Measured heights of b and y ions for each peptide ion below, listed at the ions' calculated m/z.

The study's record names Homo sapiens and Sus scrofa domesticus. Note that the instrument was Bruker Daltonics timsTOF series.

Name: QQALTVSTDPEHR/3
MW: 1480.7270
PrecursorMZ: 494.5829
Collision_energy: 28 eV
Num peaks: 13
257.12 427 b2+
269.64 380 y4++
312.18 427 y2+
441.22 681 y3+
521.25 484 y9++
538.27 999 y4+
542.29 484 b5+
577.79 359 y10++
653.30 463 y5+
677.34 125 y12++
754.35 297 y6+
841.38 307 y7+
940.45 458 y8+

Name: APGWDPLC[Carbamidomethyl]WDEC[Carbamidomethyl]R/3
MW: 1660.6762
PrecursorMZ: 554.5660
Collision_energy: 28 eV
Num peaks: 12
335.15 674 y2+
463.17 891 y6++
464.19 349 y3+
527.22 619 b5+
568.24 999 y8++
579.22 883 y4+
624.28 372 b6+
737.36 403 b7+
765.30 929 y5+
897.39 410 b8+
925.33 643 y6+
1135.47 70 y8+

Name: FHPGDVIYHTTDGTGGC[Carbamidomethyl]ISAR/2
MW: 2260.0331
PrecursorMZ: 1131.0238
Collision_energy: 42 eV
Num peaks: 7
554.24 421 b5+
653.30 640 b6+
878.41 999 y9+
929.45 375 b8+
1094.49 671 y11+
1167.56 578 b10+
1383.63 390 b12+

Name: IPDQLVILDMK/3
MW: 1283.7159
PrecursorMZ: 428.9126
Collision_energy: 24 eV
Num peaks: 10
278.15 461 y2+
326.17 397 b3+
393.18 551 y3+
454.23 435 b4+
506.26 960 y4+
567.31 327 b5+
619.35 999 y5+
666.38 346 b6+
718.42 333 y6+
959.56 282 y8+

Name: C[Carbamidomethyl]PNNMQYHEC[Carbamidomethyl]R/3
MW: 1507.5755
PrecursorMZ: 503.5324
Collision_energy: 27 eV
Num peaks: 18
301.13 847 y4++
335.15 544 y2+
372.13 999 b3+
382.66 589 y5++
464.19 820 y3+
486.18 633 b4+
512.21 642 y7++
569.23 518 y8++
601.25 776 y4+
617.22 508 b5+
626.25 589 y9++
667.74 580 b10++
674.78 820 y10++
745.28 178 b6+
764.31 705 y5+
892.37 259 y6+
1023.41 464 y7+
1251.50 223 y9+

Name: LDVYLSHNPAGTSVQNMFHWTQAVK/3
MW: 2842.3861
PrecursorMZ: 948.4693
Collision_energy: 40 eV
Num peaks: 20
328.19 292 b3+
435.24 443 y7++
491.25 207 b4+
546.32 264 y5+
574.29 302 y9++
604.33 302 b5+
691.37 174 b6+
732.40 250 y6+
828.43 61 b7+
867.43 250 y15++
869.46 160 y7+
942.47 999 b8+
951.47 467 y17++
1008.49 226 y18++
1016.53 226 y8+
1056.50 283 b19++
1120.54 368 y20++
1147.57 231 y9+
1177.08 193 y21++
1200.07 122 b21++

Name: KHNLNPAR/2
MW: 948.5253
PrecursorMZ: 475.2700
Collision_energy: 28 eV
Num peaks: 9
266.16 542 b2+
343.21 421 y3+
380.20 450 b3+
457.25 614 y4+
570.34 485 y5+
607.33 657 b5+
684.38 999 y6+
775.42 250 b7+
821.44 457 y7+

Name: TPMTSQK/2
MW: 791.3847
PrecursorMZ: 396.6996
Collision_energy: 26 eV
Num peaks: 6
362.20 623 y3+
463.25 854 y4+
518.23 205 b5+
594.29 999 y5+
646.29 487 b6+
691.34 393 y6+

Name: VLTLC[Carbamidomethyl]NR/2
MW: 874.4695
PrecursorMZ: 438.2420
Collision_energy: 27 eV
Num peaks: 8
213.16 298 b2+
289.16 255 y2+
314.21 207 b3+
449.19 213 y3+
562.28 398 y4+
587.32 133 b5+
663.32 999 y5+
776.41 171 y6+

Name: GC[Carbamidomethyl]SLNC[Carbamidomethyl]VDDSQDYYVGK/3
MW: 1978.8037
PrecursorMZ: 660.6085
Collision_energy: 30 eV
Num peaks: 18
204.13 437 y2+
303.20 999 y3+
305.09 553 b3+
315.17 847 y5++
418.18 446 b4+
466.27 616 y4+
480.23 490 y8++
532.22 580 b5+
629.33 482 y5+
692.25 731 b6+
744.36 696 y6+
791.32 678 b7+
959.45 294 y8+
1021.37 589 b9+
1074.47 223 y9+
1189.50 98 y10+
1236.46 89 b11+
1351.49 214 b12+

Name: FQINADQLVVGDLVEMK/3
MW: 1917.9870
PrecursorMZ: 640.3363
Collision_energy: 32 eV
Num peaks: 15
389.22 440 b3+
407.20 684 y3+
503.26 590 b4+
506.26 228 y4+
574.30 606 b5+
619.35 275 y5+
689.33 370 b6+
734.38 480 y6+
791.40 472 y7+
817.38 566 b7+
890.47 999 y8+
930.47 79 b8+
989.53 181 y9+
1029.54 71 b9+
1102.62 322 y10+